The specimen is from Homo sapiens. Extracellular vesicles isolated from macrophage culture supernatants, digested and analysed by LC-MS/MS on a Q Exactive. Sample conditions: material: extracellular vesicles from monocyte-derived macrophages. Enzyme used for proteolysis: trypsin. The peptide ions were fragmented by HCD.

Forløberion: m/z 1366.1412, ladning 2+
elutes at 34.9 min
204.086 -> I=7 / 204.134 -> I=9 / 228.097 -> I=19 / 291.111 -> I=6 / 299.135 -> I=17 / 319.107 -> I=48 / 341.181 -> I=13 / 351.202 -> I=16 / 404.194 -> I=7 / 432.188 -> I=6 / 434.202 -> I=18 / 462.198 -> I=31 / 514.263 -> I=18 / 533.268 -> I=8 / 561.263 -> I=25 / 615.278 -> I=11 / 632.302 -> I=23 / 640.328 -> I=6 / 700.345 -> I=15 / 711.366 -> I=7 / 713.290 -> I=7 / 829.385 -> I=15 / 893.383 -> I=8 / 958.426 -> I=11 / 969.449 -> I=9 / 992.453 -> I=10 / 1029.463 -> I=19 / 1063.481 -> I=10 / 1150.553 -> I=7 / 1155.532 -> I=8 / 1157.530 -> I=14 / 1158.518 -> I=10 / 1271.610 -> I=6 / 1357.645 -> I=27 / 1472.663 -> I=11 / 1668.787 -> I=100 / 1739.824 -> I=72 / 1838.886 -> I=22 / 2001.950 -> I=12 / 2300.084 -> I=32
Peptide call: TGC[Carbamidomethyl]IPSNYVAPVDSIQAEEWYFGK (very strong)
Modifications: carbamidomethylation on C3 | Chemical formula: C124H179N29O39S | Calculated monoisotopic mass: 2730.2636 Da | Organism: Homo sapiens | Precursor neutral mass: 2730.268 Da | Residues the ladder does not order: T1-C3, P5-N7, P11-V12, S14-I15, G23-K24
Annotated peaks: y2 204.13 | a3 291.11 | PSN internal 299.14 | b3 319.11 | y3 351.20 | a4 404.19 | b4 432.19 | PSNY internal 462.20 | y4 514.26 | PSNYV internal 561.26 | PSNYVA internal 632.30 | PVDSIQ internal 640.33 | y5 700.35 | b7-NH3 713.29 | y6 829.39 | b8 893.38 | y7 958.43 | b9 992.45 | y8 1029.46 | b10 1063.48 | y20++ 1150.55 | y9 1157.53 | y11 1357.65 | y12 1472.66 | y14 1668.79 | y15 1739.82 | y16 1838.89 | y17 2001.95 | y20 2300.08